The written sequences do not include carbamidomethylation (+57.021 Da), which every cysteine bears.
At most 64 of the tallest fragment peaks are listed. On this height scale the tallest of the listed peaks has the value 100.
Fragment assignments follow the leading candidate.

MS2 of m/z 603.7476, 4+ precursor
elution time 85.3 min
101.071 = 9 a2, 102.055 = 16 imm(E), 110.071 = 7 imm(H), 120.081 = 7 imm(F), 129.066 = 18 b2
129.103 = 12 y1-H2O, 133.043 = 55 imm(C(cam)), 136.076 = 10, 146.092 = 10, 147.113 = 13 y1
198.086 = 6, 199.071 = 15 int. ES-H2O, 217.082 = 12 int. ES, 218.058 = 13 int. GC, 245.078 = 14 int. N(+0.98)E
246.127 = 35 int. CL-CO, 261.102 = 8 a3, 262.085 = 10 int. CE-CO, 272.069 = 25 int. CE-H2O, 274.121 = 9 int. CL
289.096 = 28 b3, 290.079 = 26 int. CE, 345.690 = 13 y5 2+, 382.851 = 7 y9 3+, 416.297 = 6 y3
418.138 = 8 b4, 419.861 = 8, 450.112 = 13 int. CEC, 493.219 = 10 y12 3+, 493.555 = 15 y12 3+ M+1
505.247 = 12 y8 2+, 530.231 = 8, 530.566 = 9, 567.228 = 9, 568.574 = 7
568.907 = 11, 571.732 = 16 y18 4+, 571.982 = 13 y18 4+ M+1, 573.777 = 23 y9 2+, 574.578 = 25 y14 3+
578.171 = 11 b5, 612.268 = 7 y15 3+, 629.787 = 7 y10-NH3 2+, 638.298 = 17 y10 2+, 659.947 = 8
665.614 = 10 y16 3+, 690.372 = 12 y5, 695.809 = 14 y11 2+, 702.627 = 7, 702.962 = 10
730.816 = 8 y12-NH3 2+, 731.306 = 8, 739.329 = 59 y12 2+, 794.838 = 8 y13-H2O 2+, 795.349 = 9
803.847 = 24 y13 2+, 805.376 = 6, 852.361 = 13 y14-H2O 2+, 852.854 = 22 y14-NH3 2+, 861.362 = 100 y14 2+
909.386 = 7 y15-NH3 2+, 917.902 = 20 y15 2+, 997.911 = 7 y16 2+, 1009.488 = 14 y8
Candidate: AGCECLN(+0.98)ESDEHGFDNCLRK
Reliability: 99%
Formula: C95H146N30O38S3; Calculated monoisotopic mass: 2410.9576 Da; Error: +1.5 ppm; Backbone bonds with an ion: 14 of 19; Protein: Thioredoxin-like protein 1 (TXNL1, O43396); Location: 133-152; Taxon: Homo sapiens; Measured neutral mass: 2410.961 Da; Order not shown by the fragments: A1-G2, G13-D15, N16-C17, L18-R19

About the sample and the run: The sample was taken from Homo sapiens. Sample conditions: material: colorectal tissue, microdissected cells (FFPE); clinical group: adenoma. Protease: trypsin. The experiment used HCD for fragmentation.